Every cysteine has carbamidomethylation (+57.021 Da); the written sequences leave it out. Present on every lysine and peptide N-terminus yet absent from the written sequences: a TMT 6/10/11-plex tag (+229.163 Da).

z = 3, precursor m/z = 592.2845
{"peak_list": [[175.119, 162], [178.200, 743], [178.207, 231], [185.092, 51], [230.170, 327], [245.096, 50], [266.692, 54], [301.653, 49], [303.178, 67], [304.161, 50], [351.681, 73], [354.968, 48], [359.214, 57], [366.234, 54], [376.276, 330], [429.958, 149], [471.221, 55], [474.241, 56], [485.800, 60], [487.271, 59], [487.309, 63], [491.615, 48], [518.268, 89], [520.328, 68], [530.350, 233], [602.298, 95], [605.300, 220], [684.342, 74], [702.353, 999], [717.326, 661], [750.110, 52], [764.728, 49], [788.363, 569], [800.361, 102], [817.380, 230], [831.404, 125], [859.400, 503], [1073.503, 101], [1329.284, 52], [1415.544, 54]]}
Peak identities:
* 175.119 = y1
* 303.178 = y3
* 518.268 = y5
* 605.300 = y6
* 702.353 = y7
* 351.681 = y7++
* 817.380 = y8
* 359.214 = b1
* 487.271 = b2
* 602.298 = b3
* 717.326 = b4
* 788.363 = b5
* 859.400 = b6
* 1073.503 = b8
* 684.342 = y7-H2O
* 800.361 = y8-NH3
* 831.404 = a6
* 185.092 = PS internal
* 471.221 = PSSQA internal
* 230.170 = intact tag
Call: EQDDAAVDPSSQAGR
Confidence: near certain, 99%
Competing matches: -
Formula: C68[13C]4H116N21[15N]O30 | Error: -0.9 ppm | Explained intensity: 65% | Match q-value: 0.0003 | Protein match: Protein Noxp20 (Fam114a1, Q9D281) | Residues: 112-126 | Precursor neutral mass: 1773.832 Da

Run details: Taxon: Mus musculus. Experimental condition: run type: fraction series; material: liver; genotype: Hlcs floxed; time: 24 h fasted; tmt mix: eGFP-injected control and iCre-injected Hlcs liver knockout; fraction: 10. Enzymatic digestion was performed using trypsin. Run on Orbitrap Fusion Lumos, fragmented with HCD.